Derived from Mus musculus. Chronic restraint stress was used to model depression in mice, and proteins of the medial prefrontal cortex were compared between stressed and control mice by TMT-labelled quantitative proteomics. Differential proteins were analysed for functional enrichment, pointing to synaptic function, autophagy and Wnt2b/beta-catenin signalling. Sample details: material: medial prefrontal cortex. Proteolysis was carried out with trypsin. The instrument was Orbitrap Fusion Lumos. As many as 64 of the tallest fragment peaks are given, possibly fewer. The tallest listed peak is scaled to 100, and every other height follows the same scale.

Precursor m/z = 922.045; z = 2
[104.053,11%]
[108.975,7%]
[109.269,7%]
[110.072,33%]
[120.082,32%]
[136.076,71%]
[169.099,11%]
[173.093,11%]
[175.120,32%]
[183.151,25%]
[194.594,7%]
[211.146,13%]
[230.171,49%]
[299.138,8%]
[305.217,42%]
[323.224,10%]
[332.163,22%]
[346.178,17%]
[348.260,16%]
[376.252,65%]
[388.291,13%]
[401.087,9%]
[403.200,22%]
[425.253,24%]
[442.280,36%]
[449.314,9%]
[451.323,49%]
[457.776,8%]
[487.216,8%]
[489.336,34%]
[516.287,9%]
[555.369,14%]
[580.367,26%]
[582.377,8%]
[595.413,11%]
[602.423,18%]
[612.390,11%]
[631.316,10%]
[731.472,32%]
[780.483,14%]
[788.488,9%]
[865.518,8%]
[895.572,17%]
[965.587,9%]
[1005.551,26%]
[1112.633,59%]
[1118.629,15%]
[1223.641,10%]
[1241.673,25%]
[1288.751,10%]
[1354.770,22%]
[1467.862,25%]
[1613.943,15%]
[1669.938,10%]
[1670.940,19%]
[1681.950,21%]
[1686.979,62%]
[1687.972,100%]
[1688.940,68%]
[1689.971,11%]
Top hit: [TMTpro]-ALLEGC[Carbamidomethyl]GLLGLPLGR
Probability: 99%
PTMs: a TMTpro tag on the N-terminus and carbamidomethylation on C6
Calculated mass: 1842.0722 Da
Intensity explained: 39%
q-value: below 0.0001
Observed mass: 1842.075 Da
Order taken from the database: P12-G14
Peak assignments: 175.120 = y1, 305.217 = cleaved tag, 348.260 = a1, 376.252 = b1, 425.253 = y4-NH3, 442.280 = y4, 489.336 = b2, 555.369 = y5, 602.423 = b3, 612.390 = y6, 731.472 = b4, 788.488 = b5, 895.572 = y9, 1005.551 = b7, 1112.633 = y11, 1118.629 = b8, 1223.641 = y12-H2O, 1241.673 = y12, 1288.751 = b10, 1354.770 = y13, 1467.862 = y14